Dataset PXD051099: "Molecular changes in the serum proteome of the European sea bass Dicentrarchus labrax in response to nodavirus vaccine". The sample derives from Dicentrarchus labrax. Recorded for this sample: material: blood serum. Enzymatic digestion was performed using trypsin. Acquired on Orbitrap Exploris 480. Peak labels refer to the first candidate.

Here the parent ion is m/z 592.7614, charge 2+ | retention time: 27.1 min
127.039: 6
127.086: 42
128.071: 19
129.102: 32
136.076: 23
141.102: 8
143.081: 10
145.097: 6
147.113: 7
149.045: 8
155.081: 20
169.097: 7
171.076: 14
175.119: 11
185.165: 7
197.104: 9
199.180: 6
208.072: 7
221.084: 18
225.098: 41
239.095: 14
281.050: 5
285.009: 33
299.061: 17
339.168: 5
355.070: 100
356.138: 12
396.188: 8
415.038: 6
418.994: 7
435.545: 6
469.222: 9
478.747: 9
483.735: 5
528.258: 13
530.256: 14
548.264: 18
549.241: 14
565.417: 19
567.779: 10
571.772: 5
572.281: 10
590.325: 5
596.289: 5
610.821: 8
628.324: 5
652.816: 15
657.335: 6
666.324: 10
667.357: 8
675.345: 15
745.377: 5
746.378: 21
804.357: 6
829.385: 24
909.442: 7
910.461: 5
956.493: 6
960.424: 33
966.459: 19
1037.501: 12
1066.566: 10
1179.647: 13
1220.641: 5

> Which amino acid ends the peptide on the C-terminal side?
Arginine [R].

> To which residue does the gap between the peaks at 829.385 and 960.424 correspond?
The separation is 131.039, consistent with methionine (M) at residue mass 131.040.

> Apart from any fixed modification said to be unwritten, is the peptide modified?
Yes. Modification list: deamidation on Q9.

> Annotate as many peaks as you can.
225.098 (b2+), 960.424 (y8+), 829.385 (y7+), 136.076 (Y immonium), 549.241 (y9++), 356.138 (b3+), 175.119 (y1+), 666.324 (y6+), 197.104 (a2+)

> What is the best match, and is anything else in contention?
SHMYSFAGQ[+0.9840]R - strong

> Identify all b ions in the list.
b2 and b3.

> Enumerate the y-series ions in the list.
y1, y6, y7, y8 and y9.

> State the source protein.
B30.2/SPRY domain-containing protein (si:ch211-14a17.10, A0A8P4GA14), residues 1537 to 1546.

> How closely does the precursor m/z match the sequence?
The calculated value is m/z 592.7613, and the resulting error is +0.2 ppm.